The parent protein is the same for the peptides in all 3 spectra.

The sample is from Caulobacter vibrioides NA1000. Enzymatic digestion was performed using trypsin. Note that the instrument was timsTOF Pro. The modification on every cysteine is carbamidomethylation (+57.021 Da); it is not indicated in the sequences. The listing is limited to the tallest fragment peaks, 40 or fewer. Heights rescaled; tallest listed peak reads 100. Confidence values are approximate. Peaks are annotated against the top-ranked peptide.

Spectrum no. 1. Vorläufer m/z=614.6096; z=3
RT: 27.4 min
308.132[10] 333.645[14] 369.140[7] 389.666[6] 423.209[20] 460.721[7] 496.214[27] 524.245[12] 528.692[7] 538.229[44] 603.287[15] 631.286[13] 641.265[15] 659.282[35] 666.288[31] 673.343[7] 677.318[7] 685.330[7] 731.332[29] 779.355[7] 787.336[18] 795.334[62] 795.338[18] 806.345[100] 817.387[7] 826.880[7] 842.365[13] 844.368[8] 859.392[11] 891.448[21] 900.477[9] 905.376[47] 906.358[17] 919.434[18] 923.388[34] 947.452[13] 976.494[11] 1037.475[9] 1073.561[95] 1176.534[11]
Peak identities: 423.209 y3 +M(+15.99)TR, 538.229 y4 +D, 666.288 y5 +Q, 333.645 y5++, 795.334 y6 +E, 923.388 y7 +Q, 496.214 b5, 659.282 b6 +Y, 806.345 b7 +F, 919.434 b8 +L, 524.245 b9++ +Q, 1176.534 b10 +E, 731.332 y6-CH4SO, 859.392 y7-CH4SO, 905.376 y7-H2O, 906.358 y7-NH3, 641.265 b6-H2O, 631.286 a6
Peptide candidates:
#1 ESHAAYFLQEQDM(+15.99)TR	99%

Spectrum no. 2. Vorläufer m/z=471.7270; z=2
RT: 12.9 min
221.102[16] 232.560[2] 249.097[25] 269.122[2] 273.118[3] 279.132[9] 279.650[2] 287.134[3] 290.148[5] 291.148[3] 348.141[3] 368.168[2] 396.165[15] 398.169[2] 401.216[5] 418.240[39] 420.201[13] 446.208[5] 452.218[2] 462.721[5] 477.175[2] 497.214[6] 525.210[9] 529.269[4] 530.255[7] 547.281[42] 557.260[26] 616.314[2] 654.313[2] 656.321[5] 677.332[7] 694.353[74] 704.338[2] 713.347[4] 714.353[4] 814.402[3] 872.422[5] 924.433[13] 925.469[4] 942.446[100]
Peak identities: 290.148 y2 +DR, 418.240 y3 +K, 547.281 y4 +E, 694.353 y5 +F, 249.097 b2 +(-17.03)-QH, 396.165 b3 +F, 525.210 b4 +E, 273.118 y2-NH3, 401.216 y3-NH3, 529.269 y4-H2O, 530.255 y4-NH3, 677.332 y5-NH3, 221.102 a2, 368.168 a3, 497.214 a4, 462.721 parent-H2O++, 942.446 parent
Peptide candidates:
#1 (-17.03)-QHFEKDR	99%
Another precursor seems to contribute: AGTGVHGMGR (2+), giving 287.134 b4, 420.201 y4, 557.260 y5, 713.347 y7, 814.402 y8

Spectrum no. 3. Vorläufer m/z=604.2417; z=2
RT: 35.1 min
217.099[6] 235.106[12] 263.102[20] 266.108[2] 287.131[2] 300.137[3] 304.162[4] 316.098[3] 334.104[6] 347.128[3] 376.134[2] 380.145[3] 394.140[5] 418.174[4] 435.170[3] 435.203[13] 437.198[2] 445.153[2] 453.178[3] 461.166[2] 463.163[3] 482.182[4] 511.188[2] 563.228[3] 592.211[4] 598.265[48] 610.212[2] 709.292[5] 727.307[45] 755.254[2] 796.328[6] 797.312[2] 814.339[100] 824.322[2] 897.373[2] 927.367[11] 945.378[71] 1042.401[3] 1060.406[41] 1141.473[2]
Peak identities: 304.162 y2 +ER, 435.203 y3 +M, 598.265 y4 +Y, 727.307 y5 +E, 814.339 y6 +S, 945.378 y7 +M, 1060.406 y8 +D, 263.102 b2 +FD, 394.140 b3 +M, 610.212 b5 +SE, 287.131 y2-NH3, 418.174 y3-NH3, 709.292 y5-H2O, 796.328 y6-H2O, 797.312 y6-NH3, 927.367 y7-H2O, 1042.401 y8-H2O, 376.134 b3-H2O, 463.163 b4-H2O, 592.211 b5-H2O, 235.106 a2, 316.098 internal DMS-H2O, 334.104 internal DMS, 380.145 internal SEY, 511.188 internal MSEY
Peptide candidates:
#1 FDMSEYMER	99%

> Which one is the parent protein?
ATP-dependent clp protease ATP-binding subunit ClpA (clpA, A0A0H3C9D6).

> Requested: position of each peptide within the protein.
ESHAAYFLQEQDMTR (118-132), QHFEKDR (341-347), FDMSEYMER (531-539).

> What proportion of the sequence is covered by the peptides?
They account for 31 of the protein's 776 residues (4%).